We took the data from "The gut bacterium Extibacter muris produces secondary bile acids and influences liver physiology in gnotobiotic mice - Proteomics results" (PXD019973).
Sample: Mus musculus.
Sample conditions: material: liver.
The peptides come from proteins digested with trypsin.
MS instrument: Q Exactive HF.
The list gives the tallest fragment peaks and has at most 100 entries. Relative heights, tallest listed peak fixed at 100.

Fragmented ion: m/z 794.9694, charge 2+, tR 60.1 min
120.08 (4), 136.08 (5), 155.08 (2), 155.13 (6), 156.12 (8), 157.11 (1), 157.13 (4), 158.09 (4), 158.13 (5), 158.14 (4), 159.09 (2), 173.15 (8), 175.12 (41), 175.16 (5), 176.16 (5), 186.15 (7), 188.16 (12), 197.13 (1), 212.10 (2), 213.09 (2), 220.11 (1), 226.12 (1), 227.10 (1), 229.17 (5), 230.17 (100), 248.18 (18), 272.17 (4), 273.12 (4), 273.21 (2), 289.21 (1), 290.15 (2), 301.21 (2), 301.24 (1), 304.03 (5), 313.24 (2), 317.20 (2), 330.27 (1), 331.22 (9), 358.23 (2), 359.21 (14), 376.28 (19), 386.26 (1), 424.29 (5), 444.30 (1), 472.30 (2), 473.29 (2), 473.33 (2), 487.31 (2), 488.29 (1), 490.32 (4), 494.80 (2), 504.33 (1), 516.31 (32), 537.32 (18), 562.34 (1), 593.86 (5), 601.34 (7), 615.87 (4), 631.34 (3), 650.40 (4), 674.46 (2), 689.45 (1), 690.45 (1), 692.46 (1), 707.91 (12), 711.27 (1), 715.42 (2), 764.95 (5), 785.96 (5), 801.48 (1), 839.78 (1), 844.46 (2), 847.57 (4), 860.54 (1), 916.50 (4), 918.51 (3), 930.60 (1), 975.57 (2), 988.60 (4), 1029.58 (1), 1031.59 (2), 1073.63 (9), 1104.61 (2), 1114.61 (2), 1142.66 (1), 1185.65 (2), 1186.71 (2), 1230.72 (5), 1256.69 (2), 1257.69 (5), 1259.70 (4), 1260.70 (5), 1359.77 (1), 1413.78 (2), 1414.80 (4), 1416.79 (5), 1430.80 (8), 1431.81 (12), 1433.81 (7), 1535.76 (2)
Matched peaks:
157.11	y(1)-H2O
158.09	y(1)-NH3
175.12	y(1)
230.17	tag ion
273.12	y(2)-NH3
290.15	y(2)
331.22	a(1)
359.21	b(1)
444.30	a(2)
472.30	b(2)
494.80	y(6)^2+
516.31	y(4)
537.32	b(5)^2+
593.86	b(6)^2+
601.34	b(3)
615.87	y(8)^2+
631.34	y(5)
650.40	b(7)^2+
707.91	b(8)^2+
715.42	int LEK(+229.16)D
785.96	prec-H2O^2+
988.60	y(6)
1073.63	b(5)
1186.71	b(6)
1230.72	y(8)
Best match: (+229.16)-ELEK(+229.16)DLIDR
Reliability: 0.99
Formula: C64[13C]8H123N15[15N]2O22
Theoretical neutral mass: 1587.9238 Da
Mass error: +0.3 ppm
Bond coverage: 8 of 8
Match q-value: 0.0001
Residues the ladder does not order: none